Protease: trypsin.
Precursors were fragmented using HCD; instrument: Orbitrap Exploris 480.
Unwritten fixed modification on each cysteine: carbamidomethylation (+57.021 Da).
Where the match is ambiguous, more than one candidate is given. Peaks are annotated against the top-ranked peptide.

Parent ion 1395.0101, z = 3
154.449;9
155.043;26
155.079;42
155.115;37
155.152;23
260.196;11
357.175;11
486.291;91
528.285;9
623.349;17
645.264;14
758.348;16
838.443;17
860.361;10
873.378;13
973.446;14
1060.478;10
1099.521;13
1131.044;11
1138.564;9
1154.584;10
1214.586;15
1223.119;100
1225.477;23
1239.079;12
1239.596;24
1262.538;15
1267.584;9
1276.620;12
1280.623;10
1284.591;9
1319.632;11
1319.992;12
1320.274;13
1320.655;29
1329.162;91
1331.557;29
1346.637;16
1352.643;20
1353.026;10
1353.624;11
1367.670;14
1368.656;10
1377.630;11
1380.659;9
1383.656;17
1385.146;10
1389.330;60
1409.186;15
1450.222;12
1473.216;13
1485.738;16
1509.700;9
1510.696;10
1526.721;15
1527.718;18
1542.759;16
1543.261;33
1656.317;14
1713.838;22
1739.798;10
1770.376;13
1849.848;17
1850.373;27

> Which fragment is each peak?
260.196 is y2 | 486.291 is y4 | 623.349 is y5 | 838.443 is y7 | 1138.564 is y9 | 1239.596 is y10 | 1367.670 is y11 | 1154.584 is y20(2+) | 1223.119 is y21(2+) | 1280.623 is y22(2+) | 1329.162 is y23(2+) | 1450.222 is y25(2+) | 1485.738 is y26(2+) | 1542.759 is y27(2+) | 1656.317 is y29(2+) | 357.175 is b3 | 645.264 is b5 | 758.348 is b6 | 1099.521 is b9 | 1284.591 is b11 | 1526.721 is b13 | 1214.586 is y21-NH3(2+) | 1320.655 is y23-NH3(2+) | 1385.146 is y24-NH3(2+) | 1267.584 is b11-NH3 | 1380.659 is b12-NH3 | 1509.700 is b13-NH3 | 1389.330 is precursor-NH3(3+) | 1510.696 is b13-NH3 iso1 | 1527.718 is b13 iso1 | 1543.261 is y27(2+) iso1

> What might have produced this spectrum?
LNECQLNNLNALEPDHRVESEGGLIQTWNSQHPELK
ID confidence: 0.99